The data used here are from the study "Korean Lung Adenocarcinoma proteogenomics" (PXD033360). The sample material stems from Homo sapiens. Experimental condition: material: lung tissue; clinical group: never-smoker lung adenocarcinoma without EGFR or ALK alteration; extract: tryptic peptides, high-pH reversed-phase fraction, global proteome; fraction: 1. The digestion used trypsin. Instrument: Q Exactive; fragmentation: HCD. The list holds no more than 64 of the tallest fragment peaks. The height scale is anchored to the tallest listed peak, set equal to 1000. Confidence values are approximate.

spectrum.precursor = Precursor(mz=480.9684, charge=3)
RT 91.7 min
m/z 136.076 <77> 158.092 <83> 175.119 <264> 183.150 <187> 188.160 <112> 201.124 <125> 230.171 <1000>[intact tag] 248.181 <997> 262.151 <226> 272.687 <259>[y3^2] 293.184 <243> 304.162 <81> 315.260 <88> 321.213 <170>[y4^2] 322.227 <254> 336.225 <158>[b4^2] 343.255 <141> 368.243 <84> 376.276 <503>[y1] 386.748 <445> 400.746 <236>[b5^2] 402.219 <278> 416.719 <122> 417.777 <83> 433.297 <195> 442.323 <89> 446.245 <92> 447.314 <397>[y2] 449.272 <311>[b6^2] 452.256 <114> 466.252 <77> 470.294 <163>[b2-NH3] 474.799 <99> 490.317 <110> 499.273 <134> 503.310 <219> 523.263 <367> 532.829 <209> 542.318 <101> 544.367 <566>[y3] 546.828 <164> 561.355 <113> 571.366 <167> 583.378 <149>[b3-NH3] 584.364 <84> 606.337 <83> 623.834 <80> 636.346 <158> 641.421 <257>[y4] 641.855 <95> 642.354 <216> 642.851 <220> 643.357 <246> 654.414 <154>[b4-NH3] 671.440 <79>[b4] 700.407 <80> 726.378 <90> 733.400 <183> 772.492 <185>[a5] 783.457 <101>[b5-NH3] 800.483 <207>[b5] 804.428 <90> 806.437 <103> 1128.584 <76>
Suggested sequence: (+229.16)-RTLAEPPAK(+229.16)
How sure: 98%
Other contenders: -
Modified residues: a TMT 6/10/11-plex tag on the N-terminus and a TMT 6/10/11-plex tag on K9; Error: -2.2 ppm; Cleavages seen: 5 of 8; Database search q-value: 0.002; Source protein: Nucleolar protein 6 (NOL6, Q9H6R4); Residues: 39-47; Protein's organism: Homo sapiens; Neutral mass: 1439.883 Da; Order not shown by the fragments: R1-A4